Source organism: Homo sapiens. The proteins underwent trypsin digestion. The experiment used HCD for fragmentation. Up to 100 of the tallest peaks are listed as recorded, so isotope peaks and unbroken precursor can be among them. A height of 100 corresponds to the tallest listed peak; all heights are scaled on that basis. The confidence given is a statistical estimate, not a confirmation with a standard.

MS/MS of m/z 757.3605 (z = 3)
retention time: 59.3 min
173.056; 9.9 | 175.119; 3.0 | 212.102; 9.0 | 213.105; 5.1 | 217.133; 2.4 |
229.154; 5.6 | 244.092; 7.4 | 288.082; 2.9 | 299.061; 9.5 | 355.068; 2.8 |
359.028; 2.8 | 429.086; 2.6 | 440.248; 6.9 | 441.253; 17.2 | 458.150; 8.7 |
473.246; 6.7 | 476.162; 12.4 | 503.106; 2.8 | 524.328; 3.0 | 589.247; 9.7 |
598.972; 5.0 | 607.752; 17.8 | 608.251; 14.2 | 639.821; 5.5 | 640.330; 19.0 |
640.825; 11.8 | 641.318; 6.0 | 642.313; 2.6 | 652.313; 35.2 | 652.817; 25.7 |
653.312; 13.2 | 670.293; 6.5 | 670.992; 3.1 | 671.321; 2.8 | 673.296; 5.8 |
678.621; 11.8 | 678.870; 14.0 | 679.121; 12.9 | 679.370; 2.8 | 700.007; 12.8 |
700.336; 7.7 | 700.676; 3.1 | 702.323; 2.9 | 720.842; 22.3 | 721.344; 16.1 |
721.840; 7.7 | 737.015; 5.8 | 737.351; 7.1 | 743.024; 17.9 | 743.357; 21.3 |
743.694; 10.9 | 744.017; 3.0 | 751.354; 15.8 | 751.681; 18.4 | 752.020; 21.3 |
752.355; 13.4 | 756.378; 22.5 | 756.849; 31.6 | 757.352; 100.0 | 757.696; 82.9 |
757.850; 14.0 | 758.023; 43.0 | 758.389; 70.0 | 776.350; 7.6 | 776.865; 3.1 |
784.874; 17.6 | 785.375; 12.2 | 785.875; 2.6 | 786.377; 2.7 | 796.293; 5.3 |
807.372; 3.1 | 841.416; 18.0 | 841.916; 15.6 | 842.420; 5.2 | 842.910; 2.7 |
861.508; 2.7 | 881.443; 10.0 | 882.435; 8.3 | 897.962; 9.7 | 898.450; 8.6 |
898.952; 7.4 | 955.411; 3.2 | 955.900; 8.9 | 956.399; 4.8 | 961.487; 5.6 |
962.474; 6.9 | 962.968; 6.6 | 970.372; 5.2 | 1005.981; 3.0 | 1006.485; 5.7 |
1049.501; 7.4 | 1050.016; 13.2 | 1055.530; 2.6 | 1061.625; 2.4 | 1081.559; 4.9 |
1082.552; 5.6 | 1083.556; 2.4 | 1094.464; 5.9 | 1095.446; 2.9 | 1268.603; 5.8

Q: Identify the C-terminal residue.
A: Arginine [R].

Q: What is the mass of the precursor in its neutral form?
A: Computed: 2269.060 Da. Method: (m/z − 1.00728) × 3.

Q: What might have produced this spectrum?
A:
- (carb)-ESSELLQHPC(cam)TPSGERPFR, probability 99%

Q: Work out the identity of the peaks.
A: b1 at 173.056, y1 at 175.119, b4-H2O at 458.150, y8++ at 473.246, b4 at 476.162, b5 at 589.247, y11++ at 652.313, y11++ M+1 at 652.817, y18+++ at 700.007, y18+++ M+1 at 700.336, y18+++ M+2 at 700.676, b6 at 702.323, y12++ at 720.842, y12++ M+1 at 721.344, y12++ M+2 at 721.840, precursor-H2O+++ at 751.354, precursor+++ at 757.352, y13-NH3++ at 776.350, y13++ at 784.874, y13++ M+1 at 785.375, y13++ M+2 at 785.875, y13++ M+3 at 786.377, y14++ at 841.416, y14++ M+1 at 841.916, y14++ M+2 at 842.420, y15++ at 897.962, y16++ at 962.474, y16++ M+1 at 962.968, y17++ at 1005.981, y17++ M+1 at 1006.485, y18++ at 1049.501